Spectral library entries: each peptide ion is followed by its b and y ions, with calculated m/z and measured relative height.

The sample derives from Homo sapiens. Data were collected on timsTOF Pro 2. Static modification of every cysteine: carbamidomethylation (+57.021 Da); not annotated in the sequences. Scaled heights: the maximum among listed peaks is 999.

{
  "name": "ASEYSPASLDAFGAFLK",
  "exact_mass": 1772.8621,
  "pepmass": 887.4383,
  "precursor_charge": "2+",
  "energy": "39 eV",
  "peaks": [[288.119,514,"b(3)"],[407.265,297,"y(3)"],[478.302,336,"y(4)"],[535.324,761,"y(5)"],[538.214,999,"b(5)"],[635.267,406,"b(6)"],[682.392,514,"y(6)"],[706.304,534,"b(7)"],[753.429,920,"y(7)"],[793.336,772,"b(8)"],[906.420,247,"b(9)"],[981.540,366,"y(9)"],[1021.447,247,"b(10)"],[1236.662,218,"y(12)"],[1323.694,109,"y(13)"]]
}

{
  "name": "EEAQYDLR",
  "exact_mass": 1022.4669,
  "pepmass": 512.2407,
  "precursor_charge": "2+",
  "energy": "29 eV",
  "peaks": [[259.092,274,"b(2)"],[288.203,390,"y(2)"],[330.130,214,"b(3)"],[403.230,578,"y(3)"],[458.188,396,"b(4)"],[566.293,999,"y(4)"],[621.251,191,"b(5)"],[694.352,377,"y(5)"],[736.278,80,"b(6)"],[765.389,747,"y(6)"],[894.432,284,"y(7)"]]
}

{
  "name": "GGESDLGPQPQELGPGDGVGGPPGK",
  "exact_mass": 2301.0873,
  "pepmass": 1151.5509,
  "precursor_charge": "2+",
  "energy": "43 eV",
  "peaks": [[512.283,770,"y(6)"],[668.373,410,"y(8)"],[841.369,999,"b(9)"],[937.474,852,"y(11)"],[994.495,901,"y(12)"],[1107.579,982,"y(13)"]]
}

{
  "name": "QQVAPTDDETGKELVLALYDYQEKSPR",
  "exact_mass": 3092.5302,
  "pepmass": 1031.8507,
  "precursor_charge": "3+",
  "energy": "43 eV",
  "peaks": [[272.172,710,"y(2)"],[356.193,721,"b(3)"],[427.230,666,"b(4)"],[616.341,999,"y(5)"],[806.397,300,"b(15)(2+)"],[907.463,744,"y(7)"],[1185.553,278,"y(9)"],[1235.111,477,"y(21)(2+)"],[1285.635,843,"y(22)(2+)"],[1334.161,289,"y(23)(2+)"],[1369.675,533,"y(11)"],[1369.680,644,"y(24)(2+)"]]
}

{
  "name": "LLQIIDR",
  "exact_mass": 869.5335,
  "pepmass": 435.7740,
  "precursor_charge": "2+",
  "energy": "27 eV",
  "peaks": [[227.175,193,"b(2)"],[290.146,133,"y(2)"],[355.234,193,"b(3)"],[403.230,470,"y(3)"],[516.314,799,"y(4)"],[644.373,999,"y(5)"],[757.457,238,"y(6)"]]
}

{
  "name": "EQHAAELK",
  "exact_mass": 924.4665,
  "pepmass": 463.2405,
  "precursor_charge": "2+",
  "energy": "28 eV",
  "peaks": [[260.197,843,"y(2)"],[389.239,566,"y(3)"],[395.167,621,"b(3)"],[460.277,621,"y(4)"],[466.204,999,"b(4)"],[531.314,733,"y(5)"],[537.242,522,"b(5)"],[666.284,544,"b(6)"],[668.373,843,"y(6)"],[779.368,533,"b(7)"],[796.431,566,"y(7)"]]
}

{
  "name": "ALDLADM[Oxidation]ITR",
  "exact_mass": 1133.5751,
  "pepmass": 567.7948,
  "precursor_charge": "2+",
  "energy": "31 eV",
  "peaks": [[300.155,608,"b(3)"],[413.239,493,"b(4)"],[536.286,455,"y(4)"],[722.350,999,"y(6)"],[835.434,474,"y(7)"],[859.423,435,"b(8)"]]
}

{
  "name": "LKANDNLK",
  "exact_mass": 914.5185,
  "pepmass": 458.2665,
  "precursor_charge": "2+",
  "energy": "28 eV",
  "peaks": [[242.186,234,"b(2)"],[260.197,295,"y(2)"],[603.310,270,"y(5)"],[656.336,636,"b(6)"],[674.347,999,"y(6)"],[769.420,194,"b(7)"],[802.442,194,"y(7)"]]
}

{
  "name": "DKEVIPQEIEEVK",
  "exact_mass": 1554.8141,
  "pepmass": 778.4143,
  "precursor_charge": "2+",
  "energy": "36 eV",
  "peaks": [[373.172,928,"b(3)"],[472.240,956,"b(4)"],[585.324,785,"b(5)"],[617.350,485,"y(5)"],[746.393,614,"y(6)"],[874.452,143,"y(7)"],[939.478,314,"b(8)"],[971.504,999,"y(8)"],[1084.589,985,"y(9)"],[1183.657,557,"y(10)"],[1310.647,157,"b(11)"]]
}

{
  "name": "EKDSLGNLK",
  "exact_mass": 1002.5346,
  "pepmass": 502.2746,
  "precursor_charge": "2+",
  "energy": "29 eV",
  "peaks": [[258.145,999,"b(2)"],[260.197,444,"y(2)"],[373.172,572,"b(3)"],[374.240,615,"y(3)"],[431.261,768,"y(4)"],[544.345,350,"y(5)"],[573.288,461,"b(5)"],[631.377,341,"y(6)"],[744.352,529,"b(7)"],[746.404,956,"y(7)"],[857.436,615,"b(8)"],[874.499,572,"y(8)"]]
}

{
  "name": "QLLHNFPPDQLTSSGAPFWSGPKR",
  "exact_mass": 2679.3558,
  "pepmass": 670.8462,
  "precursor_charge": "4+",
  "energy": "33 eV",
  "peaks": [[439.238,471,"y(7)(2+)"],[457.288,352,"y(4)"],[487.764,576,"y(8)(2+)"],[523.283,480,"y(9)(2+)"],[531.772,527,"b(9)(2+)"],[544.320,424,"y(5)"],[595.309,408,"y(11)(2+)"],[595.801,655,"b(10)(2+)"],[606.336,352,"b(5)"],[689.349,999,"y(13)(2+)"],[702.867,647,"b(12)(2+)"],[730.399,400,"y(6)"],[745.891,527,"y(14)(2+)"],[746.383,647,"b(13)(2+)"],[753.404,551,"b(6)"],[809.920,583,"y(15)(2+)"],[867.434,272,"y(16)(2+)"],[877.468,471,"y(7)"],[915.960,871,"y(17)(2+)"],[974.521,352,"y(8)"],[1062.537,88,"b(9)"],[1102.579,248,"y(10)"],[1190.595,80,"b(10)"]]
}